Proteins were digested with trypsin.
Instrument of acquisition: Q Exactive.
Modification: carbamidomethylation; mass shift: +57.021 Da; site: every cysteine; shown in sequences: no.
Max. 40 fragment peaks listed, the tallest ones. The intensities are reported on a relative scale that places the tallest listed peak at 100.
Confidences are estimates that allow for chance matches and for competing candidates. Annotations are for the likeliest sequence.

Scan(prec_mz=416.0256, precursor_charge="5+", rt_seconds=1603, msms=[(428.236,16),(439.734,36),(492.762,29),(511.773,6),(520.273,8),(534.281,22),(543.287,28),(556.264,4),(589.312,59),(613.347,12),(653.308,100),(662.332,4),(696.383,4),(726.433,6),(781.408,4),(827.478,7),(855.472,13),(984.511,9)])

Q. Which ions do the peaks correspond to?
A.
y4: 556.264
y5 +P: 653.308
y6 +K: 781.408
y7++ +P: 439.734
b5: 613.347
b6 +L: 726.433
b7 +E: 855.472
b7++: 428.236
b8 +E: 984.511
b8++: 492.762
b9++ +T: 543.287
y5-CH4SO: 589.312
b9-H2O++: 534.281
a7: 827.478

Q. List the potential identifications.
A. KVRNDLEETLPKPYM(+15.99)AR
How sure: firm

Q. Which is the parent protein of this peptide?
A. Probable peroxygenase 3 (PXG3, O22788), residues 22 to 38.